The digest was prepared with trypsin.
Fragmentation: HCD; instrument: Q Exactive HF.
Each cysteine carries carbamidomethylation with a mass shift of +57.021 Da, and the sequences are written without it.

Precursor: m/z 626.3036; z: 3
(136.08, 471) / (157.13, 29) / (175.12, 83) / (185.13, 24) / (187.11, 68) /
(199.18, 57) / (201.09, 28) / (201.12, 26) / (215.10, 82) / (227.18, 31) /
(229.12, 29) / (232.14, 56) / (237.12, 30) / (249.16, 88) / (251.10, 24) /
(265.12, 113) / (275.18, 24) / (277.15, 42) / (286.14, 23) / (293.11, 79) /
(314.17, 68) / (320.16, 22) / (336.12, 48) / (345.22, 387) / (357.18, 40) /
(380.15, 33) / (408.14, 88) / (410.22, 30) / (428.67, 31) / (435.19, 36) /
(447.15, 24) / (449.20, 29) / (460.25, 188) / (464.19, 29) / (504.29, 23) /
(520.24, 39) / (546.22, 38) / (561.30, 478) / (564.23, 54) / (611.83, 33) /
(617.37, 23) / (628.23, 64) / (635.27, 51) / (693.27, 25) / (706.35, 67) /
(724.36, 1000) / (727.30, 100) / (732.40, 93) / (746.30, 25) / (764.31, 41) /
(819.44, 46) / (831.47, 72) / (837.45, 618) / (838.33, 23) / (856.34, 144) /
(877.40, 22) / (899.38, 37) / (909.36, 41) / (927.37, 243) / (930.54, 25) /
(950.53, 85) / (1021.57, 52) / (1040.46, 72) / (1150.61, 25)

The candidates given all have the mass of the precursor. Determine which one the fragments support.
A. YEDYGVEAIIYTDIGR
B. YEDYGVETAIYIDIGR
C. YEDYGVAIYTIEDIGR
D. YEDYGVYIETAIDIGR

Answer: A (YEDYGVEAIIYTDIGR). Matches (b and y ions) = 17 for A, 11 for B, 9 for C and 9 for D.

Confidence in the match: very high
Labelled peaks:
ion	m/z
immonium Y	136.08
int(AI-CO)	157.13
y1	175.12
int(AI)	185.13
int(II-CO)	199.18
int(EA)	201.09
int(VE-CO)	201.12
int(II)	227.18
int(VE)	229.12
y2	232.14
int(IY-CO)	249.16
a2	265.12
int(IY)	277.15
int(GVE)	286.14
b2	293.11
int(EAI)	314.17
int(YGV)	320.16
int(DYG)	336.12
y3	345.22
int(GVEA)	357.18
a3	380.15
b3	408.14
y7-H2O^2	410.22
int(DYGV)	435.19
int(YGVE)	449.20
y4	460.25
y5	561.30
b5	628.23
y6-H2O	706.35
y6	724.36
b6	727.30
y7-H2O	819.44
y7	837.45
b7-H2O	838.33
b7	856.34
a8	899.38
b8-H2O	909.36
b8	927.37
y8	950.53
y9	1021.57
b9	1040.46
y10	1150.61